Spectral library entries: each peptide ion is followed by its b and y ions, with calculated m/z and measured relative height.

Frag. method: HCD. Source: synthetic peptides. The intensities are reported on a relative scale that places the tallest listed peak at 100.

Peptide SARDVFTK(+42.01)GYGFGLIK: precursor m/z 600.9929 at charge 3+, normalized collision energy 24
854.477, 100 y8
634.392, 42 y6
676.341, 28 b6
797.456, 25 y7
512.795, 23 y9^2
563.319, 20 y10^2
777.389, 19 b7
1004.516, 15 b9
1024.583, 15 y9
474.251, 14 b8^2
502.762, 13 b9^2
529.273, 10 b5
947.495, 10 b8
577.371, 7 y5
147.113, 6 y1
260.197, 6 y2
1125.630, 6 y10
399.231, 5 y7^2
430.302, 5 y4
389.198, 4 b7^2
584.293, 4 b10^2
636.853, 4 y11^2
427.742, 3 y8^2
714.849, 3 b13^2
338.674, 2 b6^2
430.204, 2 b4
612.804, 2 b11^2
771.391, 2 b14^2
821.951, 1 y14^2

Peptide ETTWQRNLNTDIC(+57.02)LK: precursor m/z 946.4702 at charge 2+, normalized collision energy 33
1359.629, 100 b11
420.228, 72 y3
533.312, 42 y4
260.197, 38 y2
147.113, 29 y1
1472.713, 26 b12
680.318, 16 b11^2
1143.554, 13 b9
1632.744, 12 b13
863.429, 11 y7
1244.602, 11 b10
802.384, 10 b6
749.386, 7 y6
881.949, 7 y14^2
648.339, 6 y5
231.098, 5 b2
916.427, 5 b7
1090.556, 5 y9
1374.716, 5 y11

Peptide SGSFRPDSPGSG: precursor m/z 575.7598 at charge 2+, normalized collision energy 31
834.374, 100 b8
317.146, 67 y4
988.448, 49 b10
747.342, 41 b7
163.071, 36 y2
494.728, 24 b10^2
535.262, 24 b5
145.061, 15 b2
538.244, 14 b11^2
616.257, 9 y7
772.358, 9 y8
919.427, 9 y9
232.093, 8 b3
404.178, 8 y5
466.217, 8 b9^2
1006.459, 6 y10
417.691, 5 b8^2
632.315, 2 b6

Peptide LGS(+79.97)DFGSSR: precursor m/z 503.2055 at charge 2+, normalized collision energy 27
406.204, 100 y4
553.273, 66 y5
892.320, 36 y8
171.113, 29 b2
668.300, 28 y6
835.298, 28 y7
349.183, 14 y3
262.151, 9 y2
338.111, 9 b3
453.138, 9 b4
277.140, 7 y5^2
175.119, 5 y1

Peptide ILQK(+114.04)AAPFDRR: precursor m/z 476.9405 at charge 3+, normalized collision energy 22
601.823, 100 y9^2
658.365, 49 y10^2
537.794, 18 y8^2
227.175, 12 b2
416.725, 7 y7^2
593.315, 7 y4
166.114, 5 y2^2
331.220, 3 y2
355.234, 3 b3
381.206, 3 y6^2
345.688, 2 y5^2
739.446, 2 b6
1098.594, 2 b9
175.119, 1 y1
597.372, 1 b4

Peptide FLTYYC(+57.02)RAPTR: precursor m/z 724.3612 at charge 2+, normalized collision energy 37
261.160, 100 b2
175.119, 89 y1
444.257, 45 y4
362.207, 37 b3
373.219, 35 y3
594.285, 23 y9^2
1004.466, 16 b7
650.827, 15 y10^2
543.761, 14 y8^2
462.229, 9 y7^2
1273.603, 7 b10
1075.503, 6 b8
1187.563, 5 y9
276.167, 4 y2
300.682, 4 y5^2
380.698, 4 y6^2
923.452, 4 y7
1086.515, 4 y8
525.271, 3 b4
760.388, 3 y6
600.358, 2 y5
688.334, 2 b5

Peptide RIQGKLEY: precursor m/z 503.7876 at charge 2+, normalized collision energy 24
413.251, 100 b7^2
583.367, 23 b5
696.452, 23 b6
182.081, 13 y1
311.124, 8 y2
348.729, 8 b6^2
398.251, 8 b3
424.208, 5 y3
455.272, 4 b4
825.494, 4 b7
270.192, 2 b2
609.324, 2 y5

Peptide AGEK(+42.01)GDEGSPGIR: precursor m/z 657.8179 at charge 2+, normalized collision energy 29
887.422, 100 y9
442.277, 40 y4
586.331, 33 y6
529.267, 28 y10^2
830.400, 24 y8
715.373, 23 y7
428.214, 22 b4
1057.527, 16 y10
175.119, 7 y1
258.108, 7 b3
593.789, 6 y11^2
129.066, 5 b2
485.235, 5 b5
622.299, 5 y12^2
873.358, 5 b9
600.262, 4 b6
345.224, 3 y3
729.305, 3 b7
1186.570, 2 y11
288.203, 1 y2

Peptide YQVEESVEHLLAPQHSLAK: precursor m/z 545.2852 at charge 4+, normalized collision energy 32
292.129, 100 b2
780.436, 78 y7
829.947, 69 y15^2
894.468, 47 y16^2
390.722, 46 y7^2
851.473, 37 y8
765.425, 36 y14^2
964.557, 28 y9
555.325, 25 y5
418.266, 19 y4
607.854, 17 y11^2
147.113, 15 y1
672.375, 14 y12^2
426.240, 13 y8^2
1077.641, 13 y10
721.909, 12 y13^2
218.150, 10 y2
510.619, 10 y14^3
629.671, 8 y17^3
278.166, 7 y5^2
539.324, 7 y10^2
683.383, 7 y6
331.234, 6 y3
405.572, 6 y11^3
812.404, 6 b14^2
448.586, 2 y12^3
482.782, 2 y9^2
553.634, 2 y15^3
1214.700, 2 y11

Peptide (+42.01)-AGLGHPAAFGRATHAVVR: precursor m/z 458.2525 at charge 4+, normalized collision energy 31
676.881, 100 y13^2
572.985, 29 y17^3
451.590, 12 y13^3
628.355, 11 y12^2
592.836, 8 y11^2
516.283, 7 y15^3
444.293, 5 y4
497.276, 5 y14^3
175.119, 4 y1
553.978, 4 y16^3
557.317, 4 y10^2
773.921, 4 y15^2
373.256, 3 y3
274.187, 2 y2
483.783, 2 y9^2
171.076, 1 b2
284.160, 1 b3
745.410, 1 y14^2
753.437, 1 y7

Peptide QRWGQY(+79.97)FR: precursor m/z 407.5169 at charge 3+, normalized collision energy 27
565.217, 100 y3
322.187, 61 y2
528.268, 51 b4
175.119, 30 y1
546.742, 24 y7^2
750.297, 20 y5
285.167, 14 b2
656.326, 7 b5
693.276, 6 y4
936.376, 5 y6

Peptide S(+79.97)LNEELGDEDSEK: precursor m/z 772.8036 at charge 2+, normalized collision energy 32
779.305, 100 y7
892.389, 68 y8
1150.475, 41 y10
1021.432, 38 y9
607.257, 23 y5
363.187, 21 y3
478.214, 15 y4
1264.518, 15 y11
722.284, 12 y6
147.113, 10 y1
276.155, 6 y2
281.090, 6 b2
395.133, 4 b3
524.175, 3 b4

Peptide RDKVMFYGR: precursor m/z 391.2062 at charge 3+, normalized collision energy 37
542.272, 100 y4
395.204, 85 y3
400.230, 83 b3
175.119, 57 y1
272.135, 52 b2
673.313, 42 y5
232.140, 35 y2
499.299, 17 b4
250.153, 12 b4^2
630.339, 5 b5
772.381, 2 y6